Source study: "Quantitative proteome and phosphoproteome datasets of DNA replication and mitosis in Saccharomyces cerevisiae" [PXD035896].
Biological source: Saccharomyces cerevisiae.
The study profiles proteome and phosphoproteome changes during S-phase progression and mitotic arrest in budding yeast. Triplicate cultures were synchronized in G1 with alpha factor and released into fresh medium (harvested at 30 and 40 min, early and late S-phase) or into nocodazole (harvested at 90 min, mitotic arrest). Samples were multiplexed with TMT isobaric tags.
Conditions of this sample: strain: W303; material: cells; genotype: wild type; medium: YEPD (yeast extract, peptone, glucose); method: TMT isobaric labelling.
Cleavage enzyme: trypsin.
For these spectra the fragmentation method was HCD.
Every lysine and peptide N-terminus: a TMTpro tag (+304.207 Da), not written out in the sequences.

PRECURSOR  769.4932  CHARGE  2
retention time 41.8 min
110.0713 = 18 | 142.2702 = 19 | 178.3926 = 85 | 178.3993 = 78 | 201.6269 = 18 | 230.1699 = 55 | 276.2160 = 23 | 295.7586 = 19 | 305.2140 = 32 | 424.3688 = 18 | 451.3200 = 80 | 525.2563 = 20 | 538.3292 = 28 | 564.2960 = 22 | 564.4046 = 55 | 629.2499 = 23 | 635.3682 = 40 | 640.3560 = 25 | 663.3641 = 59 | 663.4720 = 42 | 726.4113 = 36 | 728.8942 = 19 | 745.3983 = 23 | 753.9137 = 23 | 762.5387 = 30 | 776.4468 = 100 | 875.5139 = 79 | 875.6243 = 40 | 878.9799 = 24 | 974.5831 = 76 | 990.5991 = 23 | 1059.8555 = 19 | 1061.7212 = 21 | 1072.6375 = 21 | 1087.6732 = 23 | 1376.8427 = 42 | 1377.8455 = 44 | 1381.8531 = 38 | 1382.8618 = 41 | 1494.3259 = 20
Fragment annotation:
* 451.3200 = y1
* 564.4046 = y2
* 663.4720 = y3
* 762.5387 = y4
* 875.6243 = y5
* 1061.7212 = y7
* 564.2960 = b3
* 663.3641 = b4
* 776.4468 = b5
* 875.5139 = b6
* 974.5831 = b7
* 1087.6732 = b8
* 635.3682 = a4
* 305.2140 = whole tag
Plausible peptides:
  GDSVIVVLK | 0.99
Mass error: -1.2 ppm
Share of listed intensity explained: 47%
From protein: Small nuclear ribonucleoprotein Sm D2 (SMD2, Q06217)
Protein positions: 98-106
Measured neutral mass: 1536.972 Da